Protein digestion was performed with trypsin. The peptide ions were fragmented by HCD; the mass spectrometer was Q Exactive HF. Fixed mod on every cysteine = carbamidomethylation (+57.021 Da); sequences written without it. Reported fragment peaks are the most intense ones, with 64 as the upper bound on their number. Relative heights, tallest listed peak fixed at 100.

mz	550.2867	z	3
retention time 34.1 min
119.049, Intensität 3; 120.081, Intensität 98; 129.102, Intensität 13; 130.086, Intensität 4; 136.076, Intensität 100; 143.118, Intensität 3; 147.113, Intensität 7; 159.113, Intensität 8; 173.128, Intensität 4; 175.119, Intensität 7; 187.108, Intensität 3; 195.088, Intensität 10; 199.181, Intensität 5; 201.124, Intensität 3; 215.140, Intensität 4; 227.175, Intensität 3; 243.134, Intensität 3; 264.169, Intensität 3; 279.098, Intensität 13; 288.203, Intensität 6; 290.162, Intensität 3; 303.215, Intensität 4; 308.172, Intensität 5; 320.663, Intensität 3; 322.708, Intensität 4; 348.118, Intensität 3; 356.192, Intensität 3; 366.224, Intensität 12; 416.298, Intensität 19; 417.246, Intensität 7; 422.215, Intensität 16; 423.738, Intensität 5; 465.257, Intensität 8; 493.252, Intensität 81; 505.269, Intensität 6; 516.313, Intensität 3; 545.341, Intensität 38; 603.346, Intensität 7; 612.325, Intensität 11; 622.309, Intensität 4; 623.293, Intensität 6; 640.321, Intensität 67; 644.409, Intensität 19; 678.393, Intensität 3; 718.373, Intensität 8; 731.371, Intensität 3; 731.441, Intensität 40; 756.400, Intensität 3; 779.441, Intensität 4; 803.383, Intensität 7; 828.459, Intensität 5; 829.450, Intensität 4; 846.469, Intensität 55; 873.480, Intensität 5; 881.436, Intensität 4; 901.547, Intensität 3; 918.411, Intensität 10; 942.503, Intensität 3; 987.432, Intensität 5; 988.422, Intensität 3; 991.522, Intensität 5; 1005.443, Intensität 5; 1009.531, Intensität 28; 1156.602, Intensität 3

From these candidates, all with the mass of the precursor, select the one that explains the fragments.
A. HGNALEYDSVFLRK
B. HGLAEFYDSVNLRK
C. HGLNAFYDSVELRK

C: HGLNAFYDSVELRK. Matching the b and y ions to the spectrum gives 8 for A, 6 for B and 23 for C.

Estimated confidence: 99%
Peak labels:
ion	m/z
y1	147.113
y2	303.215
y3	416.298
y4	545.341
y5	644.409
y5(2+)	322.708
y6	731.441
y6(2+)	366.224
y7	846.469
y7(2+)	423.738
y8	1009.531
y8(2+)	505.269
y9	1156.602
y13(2+)	756.400
b2	195.088
b3	308.172
b4	422.215
b5	493.252
b6	640.321
b6(2+)	320.663
b7	803.383
b8	918.411
b9	1005.443
y1-18	129.102
y1-17	130.086
y4-18(2+)	264.169
y7-18	828.459
y8-18	991.522
b3-18	290.162
b6-18	622.309
b6-17	623.293
b9-18	987.432
b9-17	988.422
a5	465.257
a6	612.325
internal SV-28	159.113
internal SV	187.108
internal EL-28	215.140
internal EL	243.134
internal YD	279.098
internal GLNA	356.192
imm F	120.081
imm Y	136.076